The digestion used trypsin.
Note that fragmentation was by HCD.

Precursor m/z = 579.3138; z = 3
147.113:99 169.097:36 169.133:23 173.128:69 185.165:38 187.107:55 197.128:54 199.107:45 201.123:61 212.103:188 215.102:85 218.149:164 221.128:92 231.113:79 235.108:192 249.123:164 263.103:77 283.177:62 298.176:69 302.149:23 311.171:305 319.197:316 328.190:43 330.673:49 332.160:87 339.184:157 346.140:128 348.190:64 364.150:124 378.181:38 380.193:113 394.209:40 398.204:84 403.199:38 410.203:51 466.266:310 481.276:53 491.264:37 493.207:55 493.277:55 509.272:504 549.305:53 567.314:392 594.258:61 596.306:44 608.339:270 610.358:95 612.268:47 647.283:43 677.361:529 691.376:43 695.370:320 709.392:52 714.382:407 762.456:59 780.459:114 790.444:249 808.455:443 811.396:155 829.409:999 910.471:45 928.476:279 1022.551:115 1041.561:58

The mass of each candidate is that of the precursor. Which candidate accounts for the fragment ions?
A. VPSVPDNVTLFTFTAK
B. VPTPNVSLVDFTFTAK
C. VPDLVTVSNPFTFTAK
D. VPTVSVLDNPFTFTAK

(B)
Looking at matched b and y ions, we get 9 for A, 16 for B, 8 for C and 9 for D.

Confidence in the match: 98%
Matched peaks: y1 at 147.113 | internal-VS-H2O at 169.097 | a2 at 169.133 | internal-VS at 187.107 | b2 at 197.128 | internal-PT at 199.107 | y2-NH3 at 201.123 | internal-PN at 212.103 | internal-VD at 215.102 | y2 at 218.149 | internal-FT-CO at 221.128 | internal-FT-H2O at 231.113 | internal-DF-CO at 235.108 | internal-FT at 249.123 | internal-DF at 263.103 | b3 at 298.176 | internal-PNV at 311.171 | y3 at 319.197 | internal-DFT-H2O at 346.140 | internal-DFT at 364.150 | internal-PNVS at 398.204 | internal-PTPN at 410.203 | y4 at 466.266 | a5 at 481.276 | b5-H2O at 491.264 | b5 at 509.272 | y5-H2O at 549.305 | y5 at 567.314 | internal-PTPNVS at 596.306 | b6 at 608.339 | internal-PNVSLV at 610.358 | b7-H2O at 677.361 | b7 at 695.370 | y6 at 714.382 | a8 at 780.459 | b8-H2O at 790.444 | b8 at 808.455 | y7-H2O at 811.396 | y7 at 829.409 | y8-H2O at 910.471 | y8 at 928.476 | b10 at 1022.551 | y9 at 1041.561